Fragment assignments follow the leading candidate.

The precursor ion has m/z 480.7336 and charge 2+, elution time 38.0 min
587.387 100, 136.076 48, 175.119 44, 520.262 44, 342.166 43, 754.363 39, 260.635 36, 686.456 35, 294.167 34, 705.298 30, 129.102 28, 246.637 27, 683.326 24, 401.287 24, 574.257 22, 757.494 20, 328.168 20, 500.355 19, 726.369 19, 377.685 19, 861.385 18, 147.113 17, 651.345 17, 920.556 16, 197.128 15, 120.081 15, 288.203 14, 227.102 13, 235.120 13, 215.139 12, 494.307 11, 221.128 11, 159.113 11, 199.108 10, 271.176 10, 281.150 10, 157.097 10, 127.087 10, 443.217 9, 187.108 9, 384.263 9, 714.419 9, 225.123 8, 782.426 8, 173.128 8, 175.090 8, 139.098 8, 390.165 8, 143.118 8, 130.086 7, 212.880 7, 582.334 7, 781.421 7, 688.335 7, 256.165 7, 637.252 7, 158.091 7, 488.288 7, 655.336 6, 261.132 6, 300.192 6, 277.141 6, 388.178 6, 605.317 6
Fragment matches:
175.119,y1+
443.217,y3+
574.257,y4+
705.298,y5+
861.385,y7+
157.097,b2+
256.165,b3+
158.091,y1-NH3+
294.167,y2-H2O+
129.102,a2+
Proposed sequence: VGVMMMHR 0.99
Precursor error: +2.4 ppm
Matched intensity: 19%
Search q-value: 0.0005
Protein match: Serpin H1 (SERPINH1, P50454)
Position in protein: 232-239
Species: Homo sapiens
Measured neutral mass: 959.453 Da
Order taken from the database: M6-H7

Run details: The sample was prepared from Homo sapiens. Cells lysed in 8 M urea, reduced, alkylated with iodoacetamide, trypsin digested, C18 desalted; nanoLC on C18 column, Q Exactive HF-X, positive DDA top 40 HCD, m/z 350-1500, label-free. Conditions of this sample: strain: RD cell line; EV-A71 strain H; material: cells; medium: DMEM with 2% FBS; treatment: EV-A71 infection + Pien Tze Huang; dose: 20 µg/mL Pien Tze Huang; MOI 0.01; time: 24 h. Proteolysis: trypsin. Fragment ions were generated by HCD.